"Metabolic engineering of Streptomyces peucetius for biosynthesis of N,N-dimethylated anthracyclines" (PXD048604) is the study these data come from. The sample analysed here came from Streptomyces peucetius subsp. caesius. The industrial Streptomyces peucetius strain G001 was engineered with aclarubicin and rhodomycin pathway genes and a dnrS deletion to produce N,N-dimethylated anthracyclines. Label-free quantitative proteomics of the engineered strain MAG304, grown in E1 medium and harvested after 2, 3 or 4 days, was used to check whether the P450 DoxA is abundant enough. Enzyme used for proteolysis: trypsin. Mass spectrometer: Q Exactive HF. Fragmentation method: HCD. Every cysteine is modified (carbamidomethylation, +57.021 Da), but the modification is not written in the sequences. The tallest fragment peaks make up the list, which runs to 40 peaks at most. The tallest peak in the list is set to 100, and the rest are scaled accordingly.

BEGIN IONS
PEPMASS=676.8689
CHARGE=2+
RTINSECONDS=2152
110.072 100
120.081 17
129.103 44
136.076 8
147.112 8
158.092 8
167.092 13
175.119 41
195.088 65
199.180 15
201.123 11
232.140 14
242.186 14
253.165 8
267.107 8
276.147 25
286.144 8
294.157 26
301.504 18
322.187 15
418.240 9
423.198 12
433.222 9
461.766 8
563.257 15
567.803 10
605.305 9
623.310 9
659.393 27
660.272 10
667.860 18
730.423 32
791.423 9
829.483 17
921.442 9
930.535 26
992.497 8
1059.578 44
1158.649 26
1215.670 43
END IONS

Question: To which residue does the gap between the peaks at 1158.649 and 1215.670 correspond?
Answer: Difference 57.021, in line with glycine (G) (residue mass 57.021).

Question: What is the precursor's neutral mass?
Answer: Neutral mass: 1351.723 Da; formula: (m/z − 1.00728) × 2.

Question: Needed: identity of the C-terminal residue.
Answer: Arginine, i.e. R.

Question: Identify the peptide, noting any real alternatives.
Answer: HGVETVAGALGVSR (secure)

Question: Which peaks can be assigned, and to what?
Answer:
imm(H)	110.072
y1-NH3	158.092
a2	167.092
y1	175.119
b2	195.088
internal TV	201.123
b3-H2O	276.147
b3	294.157
y4	418.240
b4	423.198
b6-H2O	605.305
b6	623.310
y7	659.393
prec-H2O^2+	667.860
y8	730.423
y9	829.483
y10	930.535
b11	992.497
y11	1059.578
y12	1158.649
y13	1215.670